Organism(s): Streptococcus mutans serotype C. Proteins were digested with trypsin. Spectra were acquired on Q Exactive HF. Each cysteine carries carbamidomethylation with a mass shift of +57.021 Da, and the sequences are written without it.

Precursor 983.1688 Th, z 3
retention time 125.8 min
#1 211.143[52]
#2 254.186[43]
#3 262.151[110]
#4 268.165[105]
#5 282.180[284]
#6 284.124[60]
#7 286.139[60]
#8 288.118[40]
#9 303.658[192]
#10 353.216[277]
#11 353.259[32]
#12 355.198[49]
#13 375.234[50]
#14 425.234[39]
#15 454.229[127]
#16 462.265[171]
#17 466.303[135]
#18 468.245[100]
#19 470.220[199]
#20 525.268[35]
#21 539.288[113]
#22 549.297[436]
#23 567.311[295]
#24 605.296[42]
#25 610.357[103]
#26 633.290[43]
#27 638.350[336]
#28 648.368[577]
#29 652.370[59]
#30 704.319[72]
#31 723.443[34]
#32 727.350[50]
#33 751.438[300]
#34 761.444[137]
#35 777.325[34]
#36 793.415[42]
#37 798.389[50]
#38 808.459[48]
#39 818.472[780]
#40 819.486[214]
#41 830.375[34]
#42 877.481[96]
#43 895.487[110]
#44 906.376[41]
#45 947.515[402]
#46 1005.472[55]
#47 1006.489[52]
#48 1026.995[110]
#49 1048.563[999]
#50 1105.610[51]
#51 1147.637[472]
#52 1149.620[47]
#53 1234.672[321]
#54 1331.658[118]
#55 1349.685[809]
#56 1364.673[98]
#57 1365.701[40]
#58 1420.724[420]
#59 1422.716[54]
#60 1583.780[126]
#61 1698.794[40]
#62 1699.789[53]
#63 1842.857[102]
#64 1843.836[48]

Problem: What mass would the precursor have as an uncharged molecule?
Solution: 2946.485 Da, where the mass equals 3 times (m/z − 1.00728).

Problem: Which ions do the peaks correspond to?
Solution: 1048.563 [y10] | 1349.685 [y13] | 818.472 [y8] | 648.368 [y6] | 1147.637 [y11] | 549.297 [y5] | 1420.724 [y14] | 947.515 [y9] | 638.350 [b7] | 1234.672 [y12] | 751.438 [b8] | 567.311 [b6] | 282.180 [internal PAI] | 353.216 [internal PAIA] | 470.220 [internal PLGSD] | 462.265 [y4] | 761.444 [y7] | 466.303 [internal PAIAI] | 454.229 [b5] | 1583.780 [y15] | 1331.658 [y27^2] | 1026.995 [y20^2] | 895.487 [b10] | 262.151 [y2] | 268.165 [internal PLG] | 610.357 [a7] | 1842.857 [y18] | 877.481 [b10-H2O] | 284.124 [internal GEP] | 286.139 [b3] | 1699.789 [y16 isotope] | 211.143 [internal PL] | 1105.610 [b12] | 375.234 [y3] | 355.198 [internal IGSP] | 808.459 [b9] | 633.290 [internal PLGSDY] | 288.118 [internal TEG] | 1698.794 [y16]

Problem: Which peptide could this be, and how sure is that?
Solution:
- VGEPAIAIGSPLGSDYAN(+0.98)SVTEGIVSSLSR (confidence 99%)